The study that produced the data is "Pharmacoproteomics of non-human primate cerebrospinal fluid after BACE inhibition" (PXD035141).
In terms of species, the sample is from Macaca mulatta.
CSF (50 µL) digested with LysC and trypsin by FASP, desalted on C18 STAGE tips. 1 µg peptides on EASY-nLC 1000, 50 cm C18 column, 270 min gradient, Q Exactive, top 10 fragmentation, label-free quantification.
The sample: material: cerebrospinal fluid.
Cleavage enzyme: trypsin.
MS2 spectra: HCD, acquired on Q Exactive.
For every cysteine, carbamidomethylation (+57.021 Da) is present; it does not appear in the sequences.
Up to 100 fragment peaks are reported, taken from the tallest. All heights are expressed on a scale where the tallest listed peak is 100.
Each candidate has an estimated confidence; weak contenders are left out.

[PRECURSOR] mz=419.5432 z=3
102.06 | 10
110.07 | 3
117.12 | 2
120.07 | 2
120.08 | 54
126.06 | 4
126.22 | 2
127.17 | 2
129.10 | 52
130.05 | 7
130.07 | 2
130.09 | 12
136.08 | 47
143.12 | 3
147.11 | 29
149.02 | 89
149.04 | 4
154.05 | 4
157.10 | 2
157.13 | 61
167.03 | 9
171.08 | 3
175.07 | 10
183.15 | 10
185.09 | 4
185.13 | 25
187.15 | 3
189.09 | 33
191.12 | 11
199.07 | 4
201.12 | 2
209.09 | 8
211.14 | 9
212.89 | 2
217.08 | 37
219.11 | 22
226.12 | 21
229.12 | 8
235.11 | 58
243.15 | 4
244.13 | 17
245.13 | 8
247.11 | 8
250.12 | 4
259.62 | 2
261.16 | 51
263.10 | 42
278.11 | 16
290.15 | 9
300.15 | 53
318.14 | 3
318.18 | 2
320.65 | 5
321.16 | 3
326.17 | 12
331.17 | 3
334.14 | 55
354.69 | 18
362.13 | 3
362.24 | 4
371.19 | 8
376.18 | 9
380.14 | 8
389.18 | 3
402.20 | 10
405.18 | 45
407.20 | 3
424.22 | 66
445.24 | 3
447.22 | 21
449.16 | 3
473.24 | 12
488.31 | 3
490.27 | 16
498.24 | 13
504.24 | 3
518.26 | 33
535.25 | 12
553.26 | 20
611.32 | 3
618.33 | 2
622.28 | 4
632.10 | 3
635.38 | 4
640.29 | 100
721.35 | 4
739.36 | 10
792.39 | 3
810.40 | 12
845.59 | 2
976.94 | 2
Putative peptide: ALDFAVSEYNK
P(correct): 99%
Could also be: none
PTMs: none | Precursor error: -0.6 ppm | Explained intensity: 72% | Protein match: Cystatin-C (CST3, O19092) | Position in protein: 52-62 | Observed mass: 1255.608 Da
Identified fragments: 640.29 [y5], 424.22 [y3], 157.13 [a2], 235.11 [DF-CO internal], 334.14 [DFA internal], 120.08 [imm(F)], 300.15 [b3], 129.10 [y1-H2O], 261.16 [y2], 136.08 [imm(Y)], 263.10 [DF internal], 217.08 [SE internal], 189.09 [SE-CO internal], 518.26 [b5], 147.11 [y1], 185.13 [b2], 219.11 [FA internal], 447.22 [b4], 553.26 [y4], 244.13 [y2-NH3], 490.27 [a5], 278.11 [YN internal], 810.40 [y7], 535.25 [y4-H2O], 130.09 [y1-NH3], 191.12 [FA-CO internal], 739.36 [y6], 102.06 [imm(E)], 376.18 [LDF internal], 380.14 [SEY internal], 229.12 [LD internal], 320.65 [y5^2+], 243.15 [y2-H2O], 199.07 [SE-H2O internal], 622.28 [y5-H2O], 250.12 [YN-CO internal], 721.35 [y6-H2O], 362.13 [SEY-H2O internal], 407.20 [y3-NH3], 792.39 [y7-H2O], 201.12 [LD-CO internal]